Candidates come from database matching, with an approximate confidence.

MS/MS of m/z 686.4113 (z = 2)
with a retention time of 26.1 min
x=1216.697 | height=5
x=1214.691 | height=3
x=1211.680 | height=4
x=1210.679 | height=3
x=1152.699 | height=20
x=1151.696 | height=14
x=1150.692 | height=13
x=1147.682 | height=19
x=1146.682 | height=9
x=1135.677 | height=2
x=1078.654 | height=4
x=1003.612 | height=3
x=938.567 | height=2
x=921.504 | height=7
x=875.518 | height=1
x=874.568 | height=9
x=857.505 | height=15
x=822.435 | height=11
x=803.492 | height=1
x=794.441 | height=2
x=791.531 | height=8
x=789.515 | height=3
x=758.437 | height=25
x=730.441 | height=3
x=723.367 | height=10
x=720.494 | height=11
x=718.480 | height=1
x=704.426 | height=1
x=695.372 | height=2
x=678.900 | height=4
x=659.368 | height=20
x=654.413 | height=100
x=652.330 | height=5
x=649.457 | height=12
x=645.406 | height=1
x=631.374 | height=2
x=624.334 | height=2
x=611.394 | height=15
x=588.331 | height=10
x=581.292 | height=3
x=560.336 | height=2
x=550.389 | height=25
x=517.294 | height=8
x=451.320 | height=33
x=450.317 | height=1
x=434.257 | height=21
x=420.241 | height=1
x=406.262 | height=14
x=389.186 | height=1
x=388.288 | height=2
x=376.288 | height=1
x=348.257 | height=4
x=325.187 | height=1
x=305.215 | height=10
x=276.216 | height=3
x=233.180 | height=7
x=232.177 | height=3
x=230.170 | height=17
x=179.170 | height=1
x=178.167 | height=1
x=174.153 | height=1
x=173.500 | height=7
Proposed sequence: [TMTpro]-EM[Oxidation]AAVVK[TMTpro]
Est. probability: 99%
Modified residues: a TMTpro tag on the N-terminus, oxidation on M2 and a TMTpro tag on K7; Chemical formula: C48[13C]14H108N10[15N]4O17S; Calculated mass: 1370.8089 Da; Mass error: -0.6 ppm; Matched intensity: 66%; Backbone bonds with an ion: 6 of 6; Protein: Aspartate aminotransferase, mitochondrial (Got2, P00507); Neutral mass: 1370.808 Da; Residues the ladder does not order: none
Peak labels: 451.320 y1 | 550.389 y2 | 649.457 y3 | 720.494 y4 | 791.531 y5 | 938.567 y6 | 434.257 b1 | 581.292 b2 | 652.330 b3 | 723.367 b4 | 822.435 b5 | 921.504 b6 | 874.568 y6-CH4SO | 517.294 b2-CH4SO | 588.331 b3-CH4SO | 659.368 b4-CH4SO | 758.437 b5-CH4SO | 857.505 b6-CH4SO | 406.262 a1 | 624.334 a3 | 695.372 a4 | 794.441 a5 | 654.413 parent-CH4SO++ | 389.186 internal-M[Oxidation]AAV | 305.215 cleaved tag

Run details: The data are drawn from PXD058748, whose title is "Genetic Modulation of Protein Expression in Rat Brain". The sample comes from Rattus norvegicus. Digestion of the proteins employed trypsin. Precursors were fragmented using HCD; instrument: Orbitrap Fusion.